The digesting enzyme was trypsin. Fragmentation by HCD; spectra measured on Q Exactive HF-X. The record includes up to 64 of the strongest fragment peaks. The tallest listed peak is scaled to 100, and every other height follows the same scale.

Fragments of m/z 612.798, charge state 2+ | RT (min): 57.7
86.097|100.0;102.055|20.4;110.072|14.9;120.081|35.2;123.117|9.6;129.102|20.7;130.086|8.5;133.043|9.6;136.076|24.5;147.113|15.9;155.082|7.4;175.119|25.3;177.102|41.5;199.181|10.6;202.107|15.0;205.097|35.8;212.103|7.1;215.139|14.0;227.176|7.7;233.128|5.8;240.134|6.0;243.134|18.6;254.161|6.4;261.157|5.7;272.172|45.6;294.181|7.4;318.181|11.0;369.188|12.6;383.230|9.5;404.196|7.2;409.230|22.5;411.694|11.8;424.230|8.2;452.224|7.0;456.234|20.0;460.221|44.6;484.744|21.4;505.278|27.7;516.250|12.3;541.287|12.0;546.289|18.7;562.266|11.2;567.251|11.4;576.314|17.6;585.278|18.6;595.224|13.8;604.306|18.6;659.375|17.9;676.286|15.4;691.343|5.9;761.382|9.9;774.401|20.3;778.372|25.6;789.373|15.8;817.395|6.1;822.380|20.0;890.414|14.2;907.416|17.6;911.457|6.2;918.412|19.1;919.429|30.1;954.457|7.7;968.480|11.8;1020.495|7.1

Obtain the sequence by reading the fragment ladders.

The precursor sits at m/z 612.798 with charge 2+, so the neutral mass is 1223.581 Da.

y ladder as read from the C-terminus, with water plus a proton (19.018) as the base:
y1 147.113: +128.095 = K
y2 294.181: +147.068 = F
y4 505.278: +211.097 = a gap (could be N + P, in either order)
y5 576.314: +71.036 = A
y6 691.343: +115.029 = D
y7 778.372: +87.029 = S
y8 907.416: +129.044 = E
y9 1020.495: +113.079 = L/I
End of the y ladder to MH+: 204.09 = a gap (could be F + G, in either order)

b ladder as read from the N-terminus, with a proton (1.007) as the base:
b2 205.097: +204.090 = a gap (could be F + G, in either order)
b3 318.181: +113.084 = L/I

Reading, N- to C-terminus: <204.090>LESDA<211.097>FK (unresolved stretches are given as masses). Mass does not tell L from I, so L stands for either.

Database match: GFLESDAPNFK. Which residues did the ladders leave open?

Gap 204.090 -> GF (204.090)
Gap 211.097 -> PN (211.096)
Calculated mass 1223.582 Da; observed 1223.581 Da.

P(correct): 0.99
Peak identities: 86.097 (L/I immonium), 102.055 (E immonium), 120.081 (F immonium), 129.102 (y1-H2O), 130.086 (y1-NH3), 147.113 (y1), 177.102 (a2), 205.097 (b2), 294.181 (y2), 318.181 (b3), 505.278 (y4), 516.250 (b5-H2O), 576.314 (y5), 691.343 (y6), 778.372 (y7), 907.416 (y8), 1020.495 (y9)